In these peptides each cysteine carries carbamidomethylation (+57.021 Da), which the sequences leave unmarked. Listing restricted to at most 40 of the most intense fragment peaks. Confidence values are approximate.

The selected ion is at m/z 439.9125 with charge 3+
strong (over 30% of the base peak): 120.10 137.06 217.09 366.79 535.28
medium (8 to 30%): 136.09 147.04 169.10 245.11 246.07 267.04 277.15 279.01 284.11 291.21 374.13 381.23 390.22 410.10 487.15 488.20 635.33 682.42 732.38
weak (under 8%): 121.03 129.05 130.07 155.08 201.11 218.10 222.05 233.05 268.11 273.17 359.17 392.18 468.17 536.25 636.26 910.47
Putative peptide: IMYDIFPFK[Label:13C(6)15N(2)]K[Label:13C(6)15N(2)]
Chance of being right: 0.99
Modified residues: a heavy SILAC label on K9 and a heavy SILAC label on K10
Molecular formula: C53[13C]12H96N8[15N]4O14S
Bond coverage: 6 of 9
Measured neutral mass: 1316.716 Da
Residues whose order the peaks leave open: I1-M2, D4-I5, P7-F8
Marked peaks: 120.10 is imm. F, 136.09 is imm. Y, 137.06 is y1-H2O, 155.08 is y1, 217.09 is a2, 245.11 is b2, 273.17 is y2-H2O, 291.21 is y2, 390.22 is b3-H2O or y6-NH3++, 392.18 is b6++, 535.28 is y4, 536.25 is y4 M+1, 682.42 is y5, 910.47 is y7

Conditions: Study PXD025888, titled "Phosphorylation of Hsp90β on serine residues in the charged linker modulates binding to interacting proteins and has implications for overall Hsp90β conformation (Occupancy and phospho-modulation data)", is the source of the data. Material from Homo sapiens was analysed. Acquisition was done on Orbitrap Fusion. The fragment scans are low resolution (about ±0.5 m/z).